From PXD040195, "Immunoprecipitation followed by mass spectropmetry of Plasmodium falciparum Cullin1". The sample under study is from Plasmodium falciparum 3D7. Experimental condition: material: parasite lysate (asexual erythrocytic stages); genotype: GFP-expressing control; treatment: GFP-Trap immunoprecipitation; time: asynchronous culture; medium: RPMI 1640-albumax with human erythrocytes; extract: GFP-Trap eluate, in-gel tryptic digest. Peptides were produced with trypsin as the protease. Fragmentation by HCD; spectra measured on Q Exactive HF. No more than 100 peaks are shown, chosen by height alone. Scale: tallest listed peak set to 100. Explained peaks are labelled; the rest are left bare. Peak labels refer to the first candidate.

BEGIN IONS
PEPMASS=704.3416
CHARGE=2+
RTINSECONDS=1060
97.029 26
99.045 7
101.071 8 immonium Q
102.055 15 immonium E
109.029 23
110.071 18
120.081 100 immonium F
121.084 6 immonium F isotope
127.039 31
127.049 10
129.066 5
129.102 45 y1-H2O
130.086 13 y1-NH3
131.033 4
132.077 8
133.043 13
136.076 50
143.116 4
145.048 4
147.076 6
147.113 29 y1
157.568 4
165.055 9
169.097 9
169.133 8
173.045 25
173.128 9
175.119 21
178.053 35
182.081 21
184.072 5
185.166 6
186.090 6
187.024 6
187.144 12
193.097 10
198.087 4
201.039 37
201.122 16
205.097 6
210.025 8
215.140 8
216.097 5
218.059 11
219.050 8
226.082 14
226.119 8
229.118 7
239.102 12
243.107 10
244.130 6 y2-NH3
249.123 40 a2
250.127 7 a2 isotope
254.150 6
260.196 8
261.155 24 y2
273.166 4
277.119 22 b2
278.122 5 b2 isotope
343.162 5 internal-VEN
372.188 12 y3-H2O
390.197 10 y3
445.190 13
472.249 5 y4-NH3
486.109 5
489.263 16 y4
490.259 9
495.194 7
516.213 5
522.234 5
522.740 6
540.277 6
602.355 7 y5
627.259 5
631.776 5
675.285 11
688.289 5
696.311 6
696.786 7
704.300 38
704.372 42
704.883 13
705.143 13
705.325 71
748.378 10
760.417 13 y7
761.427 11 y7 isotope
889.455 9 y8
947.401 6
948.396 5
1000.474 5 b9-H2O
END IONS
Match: FENQEGTIVENK (0.99)
PTMs: none
Formula: C60H94N16O23
Bond coverage: 8 of 11
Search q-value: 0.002
Protein's organism: Plasmodium falciparum
Order not shown by the fragments: F1-E2, N3-Q4, G6-T7